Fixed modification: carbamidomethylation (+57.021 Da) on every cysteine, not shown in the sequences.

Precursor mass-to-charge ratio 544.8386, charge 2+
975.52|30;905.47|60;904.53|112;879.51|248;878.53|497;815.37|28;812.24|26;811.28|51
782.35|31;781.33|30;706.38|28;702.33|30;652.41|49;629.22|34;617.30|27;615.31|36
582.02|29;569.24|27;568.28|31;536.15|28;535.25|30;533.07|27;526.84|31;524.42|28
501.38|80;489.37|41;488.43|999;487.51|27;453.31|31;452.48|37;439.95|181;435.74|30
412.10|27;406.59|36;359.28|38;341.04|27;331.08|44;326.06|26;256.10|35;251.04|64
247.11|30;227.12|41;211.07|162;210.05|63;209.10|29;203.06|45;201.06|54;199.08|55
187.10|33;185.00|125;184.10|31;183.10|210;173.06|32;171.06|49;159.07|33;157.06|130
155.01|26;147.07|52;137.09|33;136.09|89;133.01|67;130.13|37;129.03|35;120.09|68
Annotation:
y1: 185.00
y4: 524.42
y5: 652.41
y7: 878.53
y7++: 439.95
y8: 975.52
y8++: 488.43
b2: 211.07
b8: 904.53
a2: 183.10
y7 iso1: 879.51
b8 iso1: 905.47
Assignment: LPPEQILLR[+10.0083] (99%)
Chemical formula: C44[13C]6H87N9[15N]4O13
Precursor error: -0.2 ppm
Cleavages seen: 5 of 8
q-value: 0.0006
Protein match: Fimbrin (SAC6, P32599)
Species: Saccharomyces cerevisiae

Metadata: The sample was prepared from Saccharomyces cerevisiae. The sample: material: chromatin fraction. Digestion enzyme: trypsin. Note that the data were acquired on Orbitrap Fusion with HCD fragmentation. Low-resolution MS/MS; allow 0.5 m/z on fragment masses.